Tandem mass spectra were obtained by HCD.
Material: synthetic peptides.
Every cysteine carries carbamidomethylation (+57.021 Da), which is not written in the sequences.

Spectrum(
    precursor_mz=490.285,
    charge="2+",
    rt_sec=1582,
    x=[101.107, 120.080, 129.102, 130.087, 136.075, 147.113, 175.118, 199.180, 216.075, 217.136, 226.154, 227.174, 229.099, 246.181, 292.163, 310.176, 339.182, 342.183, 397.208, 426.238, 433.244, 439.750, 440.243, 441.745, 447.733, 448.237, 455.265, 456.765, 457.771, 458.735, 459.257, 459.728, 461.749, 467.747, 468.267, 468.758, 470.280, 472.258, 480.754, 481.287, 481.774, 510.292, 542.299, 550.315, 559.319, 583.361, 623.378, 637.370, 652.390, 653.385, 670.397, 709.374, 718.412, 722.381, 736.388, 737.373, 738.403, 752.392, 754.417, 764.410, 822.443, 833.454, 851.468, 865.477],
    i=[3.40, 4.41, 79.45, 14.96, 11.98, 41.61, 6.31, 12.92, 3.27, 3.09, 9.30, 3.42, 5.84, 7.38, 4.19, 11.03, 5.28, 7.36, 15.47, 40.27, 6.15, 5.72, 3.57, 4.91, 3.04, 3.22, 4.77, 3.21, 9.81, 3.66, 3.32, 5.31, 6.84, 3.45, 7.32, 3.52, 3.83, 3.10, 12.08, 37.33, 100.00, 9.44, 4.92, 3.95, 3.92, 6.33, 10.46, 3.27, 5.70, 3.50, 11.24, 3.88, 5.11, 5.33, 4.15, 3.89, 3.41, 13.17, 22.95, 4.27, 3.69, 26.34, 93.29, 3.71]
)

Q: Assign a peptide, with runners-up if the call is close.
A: KPMIISYK, almost certain, 99%

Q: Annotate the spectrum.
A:
481.77 → parent-NH3^2
851.47 → y7
129.10 → y1-H2O
147.11 → y1
426.24 → y7^2
833.45 → b7
754.42 → y6
397.21 → y3
130.09 → y1-NH3
199.18 → int. II-CO
136.08 → imm(Y)
670.40 → b6
310.18 → y2
623.38 → y5
510.29 → y4
226.15 → b2
342.18 → int. PMI
583.36 → b5
229.10 → int. PM
652.39 → b6-H2O
339.18 → b3-H2O
542.30 → int. PMIIS
455.27 → int. PMII
292.16 → y2-H2O
470.28 → b4
227.17 → int. II
101.11 → a1

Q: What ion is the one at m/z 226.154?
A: The ion at m/z 226.154 is b2, corresponding to the first 2 residues (KP), charge 1+.

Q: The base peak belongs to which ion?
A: The ion parent-NH3^2 accounts for m/z 481.774: the whole peptide after loss of ammonia.